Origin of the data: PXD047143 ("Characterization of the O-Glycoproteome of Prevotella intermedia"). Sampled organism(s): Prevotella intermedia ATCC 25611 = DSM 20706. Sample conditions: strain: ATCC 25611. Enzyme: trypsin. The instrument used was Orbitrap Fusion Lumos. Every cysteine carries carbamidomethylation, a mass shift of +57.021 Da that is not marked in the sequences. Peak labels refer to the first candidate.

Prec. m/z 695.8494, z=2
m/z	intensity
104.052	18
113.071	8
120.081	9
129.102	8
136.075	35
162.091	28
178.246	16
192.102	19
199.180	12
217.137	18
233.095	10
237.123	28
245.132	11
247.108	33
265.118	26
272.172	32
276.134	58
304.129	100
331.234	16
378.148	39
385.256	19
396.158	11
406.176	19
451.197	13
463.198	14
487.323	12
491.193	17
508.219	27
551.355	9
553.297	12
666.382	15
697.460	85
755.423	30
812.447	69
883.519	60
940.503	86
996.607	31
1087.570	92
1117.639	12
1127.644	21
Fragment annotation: 272.172 (y2 +PR) | 385.256 (y3 +L) | 755.423 (y6 +PCI) | 812.447 (y7 +G) | 940.503 (y9 +GA) | 1087.570 (y10 +F) | 304.129 (b2 +(+26.02)-YN) | 451.197 (b3 +F) | 508.219 (b4 +G) | 491.193 (b4-NH3) | 162.091 (a1) | 276.134 (a2) | 120.081 (imm(F)) | 136.075 (imm(Y))
Assignment: (+26.02)-YNFGAGPCILPR (85%)
Theoretical neutral mass: 1389.6863 Da
Intensity explained: 52%
Protein's organism: Prevotella intermedia
Order not fixed by the main ion series: Y1-N2, P7-I9, P11-R12